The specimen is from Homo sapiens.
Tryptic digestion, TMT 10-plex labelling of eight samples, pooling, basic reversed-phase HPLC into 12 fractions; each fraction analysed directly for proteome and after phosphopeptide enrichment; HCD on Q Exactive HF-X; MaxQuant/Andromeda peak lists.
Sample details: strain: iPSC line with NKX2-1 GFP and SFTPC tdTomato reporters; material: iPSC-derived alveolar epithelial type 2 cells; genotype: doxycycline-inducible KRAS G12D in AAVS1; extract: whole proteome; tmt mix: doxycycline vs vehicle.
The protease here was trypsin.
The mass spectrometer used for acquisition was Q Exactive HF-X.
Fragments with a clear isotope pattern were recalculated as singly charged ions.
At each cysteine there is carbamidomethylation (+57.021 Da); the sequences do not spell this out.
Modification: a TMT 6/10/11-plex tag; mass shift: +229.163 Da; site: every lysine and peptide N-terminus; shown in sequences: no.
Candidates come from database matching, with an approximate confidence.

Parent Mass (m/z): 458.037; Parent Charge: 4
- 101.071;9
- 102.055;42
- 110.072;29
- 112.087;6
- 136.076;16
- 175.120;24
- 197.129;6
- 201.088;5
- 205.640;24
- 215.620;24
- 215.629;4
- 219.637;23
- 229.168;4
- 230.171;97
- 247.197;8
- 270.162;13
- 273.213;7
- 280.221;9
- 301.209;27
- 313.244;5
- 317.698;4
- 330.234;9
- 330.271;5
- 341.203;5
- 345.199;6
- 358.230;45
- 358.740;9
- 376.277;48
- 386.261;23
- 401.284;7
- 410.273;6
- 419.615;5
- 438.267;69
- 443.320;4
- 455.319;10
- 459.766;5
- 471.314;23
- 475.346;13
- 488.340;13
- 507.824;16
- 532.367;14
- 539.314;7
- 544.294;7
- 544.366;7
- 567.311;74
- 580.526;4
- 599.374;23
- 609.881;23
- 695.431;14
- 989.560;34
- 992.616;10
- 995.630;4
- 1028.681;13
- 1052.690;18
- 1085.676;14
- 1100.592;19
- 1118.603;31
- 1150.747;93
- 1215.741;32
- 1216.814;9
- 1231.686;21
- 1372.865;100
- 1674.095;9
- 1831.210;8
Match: AHELPKYGVK, probability 99%
Chemical formula: C77[13C]12H144N17[15N]3O20
Calculated mass: 1828.1179 Da
Bonds covered: 8 of 9
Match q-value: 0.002
Source protein: Large ribosomal subunit protein uL18 (RPL5, P46777)
Protein's organism: Homo sapiens
Specificity: one end was not made by the enzyme
Annotation: 102.055: immonium E; 110.072: immonium H; 136.076: immonium Y; 219.637: b2++; 230.171: tag ion; 273.213: a1; 301.209: b1; 376.277: y1; 410.273: a2; 438.267: b2; 475.346: y2; 532.367: y3; 539.314: a3; 567.311: b3; 695.431: y4; 1052.690: y5